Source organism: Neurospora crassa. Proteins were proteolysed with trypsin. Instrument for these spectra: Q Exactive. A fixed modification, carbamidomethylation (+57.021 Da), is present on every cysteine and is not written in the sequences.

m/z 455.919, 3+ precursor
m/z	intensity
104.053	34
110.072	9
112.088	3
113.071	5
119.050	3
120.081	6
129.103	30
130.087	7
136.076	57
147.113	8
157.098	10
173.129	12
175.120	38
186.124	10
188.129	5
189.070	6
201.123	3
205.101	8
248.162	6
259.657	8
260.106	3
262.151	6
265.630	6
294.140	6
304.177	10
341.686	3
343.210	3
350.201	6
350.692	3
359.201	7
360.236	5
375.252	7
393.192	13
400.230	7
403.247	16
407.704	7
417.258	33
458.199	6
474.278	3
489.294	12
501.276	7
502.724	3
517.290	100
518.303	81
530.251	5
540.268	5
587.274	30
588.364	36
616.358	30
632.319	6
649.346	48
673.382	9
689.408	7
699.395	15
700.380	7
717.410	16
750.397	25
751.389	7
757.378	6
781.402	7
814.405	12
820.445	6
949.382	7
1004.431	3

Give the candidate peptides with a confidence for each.
RFVNVTMTGGKR
Estimated probability: 99%

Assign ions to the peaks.
b4 517.29
y5 518.30
y6 649.35
y1 175.12
a5 588.36
immonium M 104.05
y4 417.26
b5 616.36
y7 750.40
b3 403.25
b6 717.41
b6-H2O 699.40
VT-CO internal 173.13
a4 489.29
b2 304.18
GK internal 186.12
y5^2+ 259.66
y4-NH3 400.23
a6 689.41
a3 375.25
y5-NH3 501.28
b6-NH3 700.38
immonium F 120.08
b6-H2O^2+ 350.20
y6-NH3 632.32
y3 360.24
y3-NH3 343.21
VT internal 201.12
b6-NH3^2+ 350.69
immonium R-NH3 112.09

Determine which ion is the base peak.
Assignment for m/z 517.290: b4, i.e. the first 4 residues (RFVN), charge 1+.

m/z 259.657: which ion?
Peak m/z 259.657 -> y5^2+: the last 5 residues (TGGKR), charge 2+.

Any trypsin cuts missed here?
2: after R1 and K11.